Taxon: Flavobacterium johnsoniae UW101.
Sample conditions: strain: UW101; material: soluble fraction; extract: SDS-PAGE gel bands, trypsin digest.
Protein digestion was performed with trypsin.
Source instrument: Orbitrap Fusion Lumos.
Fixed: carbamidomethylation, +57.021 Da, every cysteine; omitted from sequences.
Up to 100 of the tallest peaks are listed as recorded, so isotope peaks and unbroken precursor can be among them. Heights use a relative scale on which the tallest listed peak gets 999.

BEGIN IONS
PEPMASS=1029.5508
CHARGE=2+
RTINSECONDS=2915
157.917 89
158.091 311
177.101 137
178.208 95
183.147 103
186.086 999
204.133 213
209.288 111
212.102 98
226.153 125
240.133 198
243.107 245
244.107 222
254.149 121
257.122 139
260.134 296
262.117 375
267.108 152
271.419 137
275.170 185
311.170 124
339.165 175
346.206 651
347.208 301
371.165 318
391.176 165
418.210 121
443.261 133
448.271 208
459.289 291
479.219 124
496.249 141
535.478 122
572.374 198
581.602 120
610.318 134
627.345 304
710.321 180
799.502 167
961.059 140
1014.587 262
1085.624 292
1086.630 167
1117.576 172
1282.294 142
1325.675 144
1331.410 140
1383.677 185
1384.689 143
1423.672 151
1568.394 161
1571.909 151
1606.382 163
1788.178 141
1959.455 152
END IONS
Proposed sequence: NAGQIGWFVAGSALNLIAAGK (prob. 99%)
Elemental formula: C94H148N26O26; Monoisotopic mass: 2057.1058 Da; Matched intensity: 48%; Bond coverage: 11 of 20; Protein: Aconitate hydratase A (Fjoh_1952, A5FII8); Position in protein: 744-764; Protein's organism: Flavobacterium johnsoniae; Measured neutral mass: 2057.087 Da; Termini: one end was not made by the enzyme
Identified fragments: 204.13 [y2]; 275.17 [y3]; 346.21 [y4]; 459.29 [y5]; 572.37 [y6]; 799.50 [y8]; 1014.59 [y11]; 1085.62 [y12]; 186.09 [b2]; 243.11 [b3]; 371.17 [b4]; 710.32 [b7-NH3]; 158.09 [a2]; 244.11 [internal GW]; 257.12 [internal AGQ]; 391.18 [internal GWF]; 347.21 [y4 13C]; 1086.63 [y12 13C]